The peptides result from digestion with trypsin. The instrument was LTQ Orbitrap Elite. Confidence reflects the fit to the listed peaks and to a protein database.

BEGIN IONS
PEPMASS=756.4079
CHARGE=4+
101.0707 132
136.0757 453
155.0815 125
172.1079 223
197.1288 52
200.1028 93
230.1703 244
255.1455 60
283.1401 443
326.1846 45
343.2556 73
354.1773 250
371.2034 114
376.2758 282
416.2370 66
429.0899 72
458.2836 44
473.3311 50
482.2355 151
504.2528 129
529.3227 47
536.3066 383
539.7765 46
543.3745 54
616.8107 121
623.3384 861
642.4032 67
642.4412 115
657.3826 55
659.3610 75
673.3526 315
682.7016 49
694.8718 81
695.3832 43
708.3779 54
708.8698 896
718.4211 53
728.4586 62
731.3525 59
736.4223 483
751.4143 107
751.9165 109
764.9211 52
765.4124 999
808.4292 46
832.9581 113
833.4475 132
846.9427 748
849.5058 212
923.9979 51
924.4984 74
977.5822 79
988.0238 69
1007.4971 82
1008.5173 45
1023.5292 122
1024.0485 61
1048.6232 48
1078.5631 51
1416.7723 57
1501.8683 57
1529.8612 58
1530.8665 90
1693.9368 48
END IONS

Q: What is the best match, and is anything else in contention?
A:
#1 (tmt)-EVDRYDAPGIALYPGQAQLLSC(cam)K(tmt) [99%]

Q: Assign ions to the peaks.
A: b12++ at 765.4124, b11++ at 708.8698, y3 at 623.3384, b13++ at 846.9427, y4 at 736.4223, immonium Y at 136.0757, internal-PGQ at 283.1401, y2 at 536.3066, b10++ at 673.3526, y1 at 376.2758, internal-PGQA at 354.1773, tag ion at 230.1703, internal-QA-CO at 172.1079, y5 at 849.5058, internal-PGQAQ at 482.2355, immonium Q at 101.0707, b6++ at 504.2528, internal-PG at 155.0815, b17++ at 1023.5292, b9++ at 616.8107, internal-VDR at 371.2034, internal-QA at 200.1028, b6 at 1007.4971, y4-H2O at 718.4211, b18-H2O++ at 1078.5631, b7++ at 539.7765, b2 at 458.2836

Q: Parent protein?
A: Proton-activated chloride channel (Pacc1, Q66H28), residues 107 to 129.

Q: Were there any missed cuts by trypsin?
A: 1, on the C-terminal side of R4.

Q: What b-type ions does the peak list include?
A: b2, b6, b7, b9, b10, b11, b12, b13 and b17.

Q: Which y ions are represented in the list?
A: y1, y2, y3, y4 and y5.